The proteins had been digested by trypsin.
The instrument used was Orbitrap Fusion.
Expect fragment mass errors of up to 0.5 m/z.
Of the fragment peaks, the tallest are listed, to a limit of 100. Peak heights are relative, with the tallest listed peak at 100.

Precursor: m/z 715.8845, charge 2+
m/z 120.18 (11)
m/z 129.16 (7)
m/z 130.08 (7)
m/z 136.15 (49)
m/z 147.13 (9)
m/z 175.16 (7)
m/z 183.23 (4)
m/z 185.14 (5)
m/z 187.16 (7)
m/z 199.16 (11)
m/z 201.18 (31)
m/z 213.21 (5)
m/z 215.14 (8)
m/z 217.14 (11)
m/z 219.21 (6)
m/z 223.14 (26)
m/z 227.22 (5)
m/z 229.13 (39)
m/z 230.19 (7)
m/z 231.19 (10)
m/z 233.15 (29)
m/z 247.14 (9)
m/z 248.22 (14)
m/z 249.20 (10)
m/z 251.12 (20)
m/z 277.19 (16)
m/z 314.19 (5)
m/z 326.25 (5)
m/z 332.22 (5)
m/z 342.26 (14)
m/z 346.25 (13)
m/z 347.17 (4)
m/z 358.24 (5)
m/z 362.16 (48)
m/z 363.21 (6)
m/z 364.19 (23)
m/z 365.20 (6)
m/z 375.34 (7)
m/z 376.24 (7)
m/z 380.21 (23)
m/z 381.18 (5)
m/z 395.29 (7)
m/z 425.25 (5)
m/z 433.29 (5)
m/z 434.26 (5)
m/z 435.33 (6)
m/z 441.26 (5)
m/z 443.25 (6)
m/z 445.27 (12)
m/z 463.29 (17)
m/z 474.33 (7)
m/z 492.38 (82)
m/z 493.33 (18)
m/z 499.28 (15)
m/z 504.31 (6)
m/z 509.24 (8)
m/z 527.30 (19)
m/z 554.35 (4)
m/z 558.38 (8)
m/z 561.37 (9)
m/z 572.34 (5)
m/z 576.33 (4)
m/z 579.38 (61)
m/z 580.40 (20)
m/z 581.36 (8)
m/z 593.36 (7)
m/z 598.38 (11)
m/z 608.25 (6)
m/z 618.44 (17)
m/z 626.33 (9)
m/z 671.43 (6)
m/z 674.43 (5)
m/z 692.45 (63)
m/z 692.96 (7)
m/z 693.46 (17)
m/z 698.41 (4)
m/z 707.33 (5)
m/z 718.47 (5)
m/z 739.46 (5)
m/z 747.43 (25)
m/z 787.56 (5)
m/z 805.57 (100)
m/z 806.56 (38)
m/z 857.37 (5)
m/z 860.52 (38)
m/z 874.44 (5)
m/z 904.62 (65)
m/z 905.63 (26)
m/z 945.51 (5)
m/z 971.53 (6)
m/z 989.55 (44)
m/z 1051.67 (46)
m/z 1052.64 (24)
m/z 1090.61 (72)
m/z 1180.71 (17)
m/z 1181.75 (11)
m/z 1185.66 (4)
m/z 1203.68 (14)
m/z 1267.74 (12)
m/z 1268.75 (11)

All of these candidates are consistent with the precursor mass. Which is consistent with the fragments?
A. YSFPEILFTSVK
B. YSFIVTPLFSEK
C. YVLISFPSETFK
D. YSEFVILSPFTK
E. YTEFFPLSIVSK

D = YSEFVILSPFTK. Matched b and y ions per candidate: 7 for A, 5 for B, 5 for C, 17 for D and 2 for E.

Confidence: firm, 99%
Peak identities: 805.57 y7+ | 492.38 y4+ | 904.62 y8+ | 692.45 y6+ | 579.38 y5+ | 362.16 b3-H2O+ | 1051.67 y9+ | 806.56 y7+ isotope | 233.15 b2-H2O+ | 905.63 y8+ isotope | 223.14 a2+ | 1052.64 y9+ isotope | 380.21 b3+ | 251.12 b2+ | 580.40 y5+ isotope | 527.30 b4+ | 493.33 y4+ isotope | 1180.71 y10+ | 499.28 a4+ | 248.22 y2+ | 1267.74 y11+ | 1181.75 y10+ isotope | 598.38 a5+ | 120.18 immonium F | 1268.75 y11+ isotope | 231.19 y2-NH3+ | 561.37 y5-H2O+ | 626.33 b5+ | 147.13 y1+ | 509.24 b4-H2O+ | 130.08 y1-NH3+ | 395.29 y3+ | 129.16 y1-H2O+ | 474.33 y4-H2O+ | 608.25 b5-H2O+ | 787.56 y7-H2O+ | 674.43 y6-H2O+ | 739.46 b6+ | 381.18 b3+ isotope